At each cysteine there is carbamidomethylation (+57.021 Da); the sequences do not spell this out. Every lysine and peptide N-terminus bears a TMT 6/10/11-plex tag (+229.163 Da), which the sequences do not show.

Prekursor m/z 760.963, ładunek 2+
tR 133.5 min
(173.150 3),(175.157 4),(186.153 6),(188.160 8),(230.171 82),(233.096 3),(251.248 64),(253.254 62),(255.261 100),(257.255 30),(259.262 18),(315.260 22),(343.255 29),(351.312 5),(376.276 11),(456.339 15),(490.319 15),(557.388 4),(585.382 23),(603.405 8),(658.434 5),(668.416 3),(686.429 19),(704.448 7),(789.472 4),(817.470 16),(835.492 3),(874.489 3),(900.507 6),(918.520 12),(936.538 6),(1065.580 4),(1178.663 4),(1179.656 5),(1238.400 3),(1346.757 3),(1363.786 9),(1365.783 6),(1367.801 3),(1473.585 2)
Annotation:
376.276	y1
490.319	y2
603.405	y3
704.448	y4
835.492	y5
936.538	y6
1065.580	y7
1178.663	y8
343.255	b1
456.339	b2
585.382	b3
686.429	b4
817.470	b5
918.520	b6
668.416	b4-18
900.507	b6-18
315.260	a1
557.388	a3
658.434	a4
789.472	a5
230.171	tag ion
Best hit: LLETMTINK (confidence 99%)
PTMs: only the fixed ones
Calculated mass: 1519.9049 Da
Cleavages seen: 8 of 8
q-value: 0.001
Protein: Arachidonate 5-lipoxygenase (MGAL_10B037563, A0A8B6EVT8)
Position in protein: 586-594
Protein's organism: Mytilus galloprovincialis
Stretches of unproven order: none

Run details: organism=Mytilus galloprovincialis. Sample conditions: run type: fraction series; material: hemocytes; tmt mix: 5 control and 5 Vibrio splendidus infected pools; fraction: high pH fraction 7. Protein digestion was performed with trypsin. Data were collected on LTQ Orbitrap Elite.